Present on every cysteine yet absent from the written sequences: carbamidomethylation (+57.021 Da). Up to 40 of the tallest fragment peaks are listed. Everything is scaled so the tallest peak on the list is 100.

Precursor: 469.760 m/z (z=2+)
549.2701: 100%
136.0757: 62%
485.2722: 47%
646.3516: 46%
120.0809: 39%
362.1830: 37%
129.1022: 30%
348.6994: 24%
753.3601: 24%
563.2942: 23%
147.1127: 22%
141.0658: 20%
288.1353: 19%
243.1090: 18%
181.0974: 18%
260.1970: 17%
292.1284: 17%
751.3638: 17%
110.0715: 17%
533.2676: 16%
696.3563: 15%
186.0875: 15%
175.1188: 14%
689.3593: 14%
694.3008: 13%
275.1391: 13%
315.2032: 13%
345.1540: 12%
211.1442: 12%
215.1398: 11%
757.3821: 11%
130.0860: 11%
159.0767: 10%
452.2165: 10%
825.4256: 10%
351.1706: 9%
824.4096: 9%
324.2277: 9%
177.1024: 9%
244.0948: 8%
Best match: IEHMLPAK 99%
Calculated monoisotopic mass: 937.5055 Da; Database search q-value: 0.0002; Neutral mass: 937.505 Da; Stretches of unproven order: H3-L5, P6-A7
Peak assignments:
549.2701: 100% none
136.0757: 62% none
485.2722: 47% none
646.3516: 46% none
120.0809: 39% none
362.1830: 37% b3-H2O
129.1022: 30% y1-H2O
348.6994: 24% y6^2+
753.3601: 24% none
563.2942: 23% none
147.1127: 22% y1
141.0658: 20% none
288.1353: 19% none
243.1090: 18% none
181.0974: 18% none
260.1970: 17% none
292.1284: 17% none
751.3638: 17% none
110.0715: 17% immonium H
533.2676: 16% none
696.3563: 15% none
186.0875: 15% none
175.1188: 14% none
689.3593: 14% none
694.3008: 13% none
275.1391: 13% none
315.2032: 13% y3
345.1540: 12% none
211.1442: 12% none
215.1398: 11% a2
757.3821: 11% none
130.0860: 11% y1-NH3
159.0767: 10% none
452.2165: 10% none
825.4256: 10% y7
351.1706: 9% none
824.4096: 9% none
324.2277: 9% none
177.1024: 9% none
244.0948: 8% none
Probably mixed in: GGAGFPTGM[Oxidation]K (2+, m/z 469.72): b3 186.09, b4 243.11, y3 351.17, y4 452.22, y5 549.27, y7 753.36

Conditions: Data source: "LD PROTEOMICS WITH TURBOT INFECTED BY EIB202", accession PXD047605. Organism: Scophthalmus maximus. The sample: material: liver lipid droplets; time: 48 hours post-injection; treatment: PBS injection (control). Protease: trypsin. MS instrument: Q Exactive HF | fragmentation: HCD.